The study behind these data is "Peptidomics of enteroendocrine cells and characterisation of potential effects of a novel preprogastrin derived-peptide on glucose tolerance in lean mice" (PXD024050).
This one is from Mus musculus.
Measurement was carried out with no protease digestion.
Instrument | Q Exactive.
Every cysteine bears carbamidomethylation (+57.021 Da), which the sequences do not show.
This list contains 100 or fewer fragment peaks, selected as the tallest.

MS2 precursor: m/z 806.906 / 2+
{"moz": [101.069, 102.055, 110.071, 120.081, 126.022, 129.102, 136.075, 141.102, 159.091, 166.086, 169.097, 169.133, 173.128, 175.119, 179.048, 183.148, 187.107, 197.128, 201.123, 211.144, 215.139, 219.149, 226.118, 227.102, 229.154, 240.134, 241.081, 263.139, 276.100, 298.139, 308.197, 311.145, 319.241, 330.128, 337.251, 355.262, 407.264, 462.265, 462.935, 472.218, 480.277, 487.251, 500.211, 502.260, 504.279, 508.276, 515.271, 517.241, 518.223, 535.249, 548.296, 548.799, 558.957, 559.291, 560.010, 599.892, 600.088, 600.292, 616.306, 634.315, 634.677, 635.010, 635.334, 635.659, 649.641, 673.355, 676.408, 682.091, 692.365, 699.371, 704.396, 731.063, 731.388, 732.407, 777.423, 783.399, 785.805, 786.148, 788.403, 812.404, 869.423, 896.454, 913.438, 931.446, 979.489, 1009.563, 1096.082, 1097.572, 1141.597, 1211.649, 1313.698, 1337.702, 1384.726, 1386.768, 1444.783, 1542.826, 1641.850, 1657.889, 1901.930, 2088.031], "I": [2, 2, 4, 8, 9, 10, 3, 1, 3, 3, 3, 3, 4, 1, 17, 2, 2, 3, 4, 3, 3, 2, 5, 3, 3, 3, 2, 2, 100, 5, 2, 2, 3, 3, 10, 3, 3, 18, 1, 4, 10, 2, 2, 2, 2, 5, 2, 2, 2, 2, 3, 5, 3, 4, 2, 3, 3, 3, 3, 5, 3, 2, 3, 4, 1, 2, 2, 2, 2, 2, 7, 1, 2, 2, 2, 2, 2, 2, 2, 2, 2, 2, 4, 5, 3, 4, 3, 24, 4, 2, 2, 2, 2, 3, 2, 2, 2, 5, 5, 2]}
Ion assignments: 179.048 y1+ +C, 276.100 y2+ +P, 472.218 y4+ +PV, 979.489 y9+, 201.123 b2+ +VT, 487.251 b5+ +GTQ, 634.315 b6+ +F, 931.446 b9+ +PEA, 1141.597 b11+ +PL, 1337.702 b13+ +PV, 240.134 b3-H2O+, 616.306 b6-H2O+, 913.438 b9-H2O+, 173.128 a2+, 298.139 int PEA, 308.197 int PLP, 407.264 int PLPV, 508.276 int PEAPL, 102.055 imm. E, 120.081 imm. F
Proposed sequence: VTGTQFPEAPLPVPC
Probability: 99%
Modifications: only the fixed ones | Calculated mass: 1611.7967 Da | Share of listed intensity explained: 41% | Bond coverage: 7 of 14 | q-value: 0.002 | Protein match: Bifunctional epoxide hydrolase 2 (Ephx2, P34914) | Location: 216-230 | Species: Mus musculus | Stretches of unproven order: V1-T2, G3-Q5, P7-A9, P10-L11, P12-V13